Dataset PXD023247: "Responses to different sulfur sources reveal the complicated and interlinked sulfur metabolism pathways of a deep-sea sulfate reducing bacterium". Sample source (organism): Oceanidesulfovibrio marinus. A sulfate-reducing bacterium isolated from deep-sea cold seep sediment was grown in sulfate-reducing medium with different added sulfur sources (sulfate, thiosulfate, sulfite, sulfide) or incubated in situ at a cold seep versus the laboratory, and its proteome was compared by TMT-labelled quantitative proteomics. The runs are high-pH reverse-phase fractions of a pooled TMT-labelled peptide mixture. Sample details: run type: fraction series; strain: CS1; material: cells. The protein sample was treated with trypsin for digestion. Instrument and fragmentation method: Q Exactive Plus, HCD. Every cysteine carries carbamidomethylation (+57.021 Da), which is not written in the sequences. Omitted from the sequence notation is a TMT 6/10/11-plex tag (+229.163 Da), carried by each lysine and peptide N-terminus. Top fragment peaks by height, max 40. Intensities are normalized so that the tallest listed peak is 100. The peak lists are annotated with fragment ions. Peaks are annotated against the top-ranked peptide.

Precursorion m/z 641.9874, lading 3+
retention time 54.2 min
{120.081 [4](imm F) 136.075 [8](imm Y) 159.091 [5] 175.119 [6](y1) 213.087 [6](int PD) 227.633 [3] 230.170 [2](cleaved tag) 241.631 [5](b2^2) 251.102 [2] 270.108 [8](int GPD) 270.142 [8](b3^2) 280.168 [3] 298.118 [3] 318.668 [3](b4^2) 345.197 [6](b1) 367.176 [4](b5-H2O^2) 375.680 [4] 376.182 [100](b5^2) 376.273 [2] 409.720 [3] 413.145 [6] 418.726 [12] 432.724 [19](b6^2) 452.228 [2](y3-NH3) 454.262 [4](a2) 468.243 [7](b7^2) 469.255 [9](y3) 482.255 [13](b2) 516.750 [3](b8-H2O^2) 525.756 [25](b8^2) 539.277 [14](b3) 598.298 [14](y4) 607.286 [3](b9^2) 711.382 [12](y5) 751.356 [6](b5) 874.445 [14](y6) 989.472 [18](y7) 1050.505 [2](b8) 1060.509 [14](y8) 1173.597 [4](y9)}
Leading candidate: DHGPDLADYLEFFR (prob. 99%)
Modifications: only the fixed ones; Formula: C86[13C]4H127N20[15N]O26; Calculated mass: 1922.9366 Da; Precursor error: +2.0 ppm; Source protein: ABC transporter ATP-binding protein (DQK91_04925, A0A6P1ZK92); Location: 506-519; Taxon: Oceanidesulfovibrio marinus; Stretches of unproven order: none